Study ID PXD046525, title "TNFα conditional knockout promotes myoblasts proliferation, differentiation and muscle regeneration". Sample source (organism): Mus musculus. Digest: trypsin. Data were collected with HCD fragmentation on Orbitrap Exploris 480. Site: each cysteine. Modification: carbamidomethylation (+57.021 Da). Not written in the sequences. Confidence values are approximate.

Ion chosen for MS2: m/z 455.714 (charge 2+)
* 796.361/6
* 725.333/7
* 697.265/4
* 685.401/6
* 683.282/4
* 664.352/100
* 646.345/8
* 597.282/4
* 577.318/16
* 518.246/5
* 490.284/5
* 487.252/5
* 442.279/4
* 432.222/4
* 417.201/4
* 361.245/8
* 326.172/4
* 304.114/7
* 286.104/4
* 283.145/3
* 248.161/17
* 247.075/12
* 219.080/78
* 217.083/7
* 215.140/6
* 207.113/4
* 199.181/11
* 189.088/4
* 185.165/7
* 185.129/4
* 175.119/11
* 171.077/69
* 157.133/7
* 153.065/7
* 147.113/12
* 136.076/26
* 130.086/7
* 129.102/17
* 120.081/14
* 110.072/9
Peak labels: y1 147.113, y2 248.161, y3 361.245, y4 490.284, y5 577.318, y6 664.352, b2 247.075, y1-H2O 129.102, y1-NH3 130.086, y6-H2O 646.345, a2 219.080, internal SE-CO 189.088, internal LT 215.140, internal SE 217.083, internal SSE-H2O 286.104, internal SSE 304.114, internal SSEL 417.201
Peptide candidates: {"DMSSELTK": "99%"}
Elemental formula: C36H63N9O16S
Monoisotopic mass: 909.4113 Da
Matched intensity: 58%
Protein: Engulfment and cell motility protein 2 (Elmo2, Q8BHL5)
Protein's organism: Mus musculus
Residues whose order the peaks leave open: D1-M2